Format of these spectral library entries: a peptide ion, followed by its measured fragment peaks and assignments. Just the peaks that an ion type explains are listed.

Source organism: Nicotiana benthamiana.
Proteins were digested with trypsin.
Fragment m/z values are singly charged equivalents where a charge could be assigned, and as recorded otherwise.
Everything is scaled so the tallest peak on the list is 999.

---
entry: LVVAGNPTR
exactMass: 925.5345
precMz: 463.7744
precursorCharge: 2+
mzs: [143.118, 171.113, 175.119, 185.165, 213.160, 312.228, 373.219, 544.283, 615.320, 714.388, 813.457]
intensities: [68, 65, 103, 558, 353, 44, 60, 310, 491, 999, 59]
label: ["int(VA-CO)", "int(VA)", "y1", "a2", "b2", "b3", "y3", "y5", "y6", "y7", "y8"]
Reliability: 99%

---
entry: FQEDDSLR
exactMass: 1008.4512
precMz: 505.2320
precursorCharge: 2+
mzs: [102.055, 120.081, 175.119, 276.134, 605.285, 734.330, 844.379, 845.364]
intensities: [171, 999, 497, 128, 196, 665, 110, 283]
label: ["Imm-E", "Imm-F", "y1", "b2", "y5", "y6", "y7-H2O", "y7-NH3"]
Reliability: 99%